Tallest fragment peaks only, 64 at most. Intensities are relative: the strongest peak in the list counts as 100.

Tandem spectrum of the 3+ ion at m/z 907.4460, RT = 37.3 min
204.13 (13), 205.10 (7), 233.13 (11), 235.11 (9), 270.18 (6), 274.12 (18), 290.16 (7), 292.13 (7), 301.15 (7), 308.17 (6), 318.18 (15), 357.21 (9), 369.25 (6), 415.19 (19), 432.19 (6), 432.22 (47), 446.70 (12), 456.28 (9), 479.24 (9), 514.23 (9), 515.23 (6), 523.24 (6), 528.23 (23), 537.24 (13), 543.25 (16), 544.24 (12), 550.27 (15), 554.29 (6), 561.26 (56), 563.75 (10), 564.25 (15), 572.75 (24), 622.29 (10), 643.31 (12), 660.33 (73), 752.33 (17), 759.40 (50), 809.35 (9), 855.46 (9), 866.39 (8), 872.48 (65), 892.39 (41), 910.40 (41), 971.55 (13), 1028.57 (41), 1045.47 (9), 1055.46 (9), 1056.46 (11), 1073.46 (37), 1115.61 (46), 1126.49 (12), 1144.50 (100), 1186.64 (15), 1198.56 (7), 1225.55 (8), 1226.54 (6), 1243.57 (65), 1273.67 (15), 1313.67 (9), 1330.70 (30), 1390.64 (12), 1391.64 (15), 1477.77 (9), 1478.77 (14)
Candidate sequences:
- GIHGNASDGTYAVFGSASGVLVVENNGK: 99%
Elemental formula: C117H182N34O41; Calculated monoisotopic mass: 2719.3202 Da; Mass error: -1.5 ppm; Matched intensity: 94%; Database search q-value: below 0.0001; From protein: Hypothetical lipoprotein (Fjoh_3290, A5FER3); Residues: 220-247
Marked peaks: 204.13: y2; 318.18: y3; 432.22: y4; 561.26: y5; 660.33: y6; 759.40: y7; 872.48: y8; 971.55: y9; 1028.57: y10; 1115.61: y11; 1186.64: y12; 1273.67: y13; 1330.70: y14; 1477.77: y15; 308.17: b3; 479.24: b5; 550.27: b6; 752.33: b8; 809.35: b9; 910.40: b10; 1073.46: b11; 537.24: b11²⁺; 1144.50: b12; 572.75: b12²⁺; 1243.57: b13; 622.29: b13²⁺; 1390.64: b14; 301.15: y3-NH3; 415.19: y4-NH3; 543.25: y5-H2O; 544.24: y5-NH3; 643.31: y6-NH3; 855.46: y8-NH3; 1313.67: y14-NH3; 290.16: b3-H2O; 892.39: b10-H2O; 446.70: b10-H2O²⁺; 1055.46: b11-H2O; 528.23: b11-H2O²⁺; 1126.49: b12-H2O; 563.75: b12-H2O²⁺; 1225.55: b13-H2O; 1226.54: b13-NH3; 866.39: b19-H2O²⁺; 1045.47: a11; 205.10: int FG; 235.11: int YA; 270.18: int GVL; 274.12: int FGS-H2O; 292.13: int FGS; 357.21: int SGVL; 369.25: int GVLV; 1056.46: b11-H2O iso1; 1391.64: b14 iso1; 1478.77: y15 iso1

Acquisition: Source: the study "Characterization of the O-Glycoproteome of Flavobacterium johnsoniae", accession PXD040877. The sample was prepared from Flavobacterium johnsoniae UW101. Sample conditions: strain: UW101; extract: SDS-PAGE gel bands, trypsin digest. The peptides come from proteins digested with trypsin. Instrument for these spectra: Orbitrap Fusion Lumos.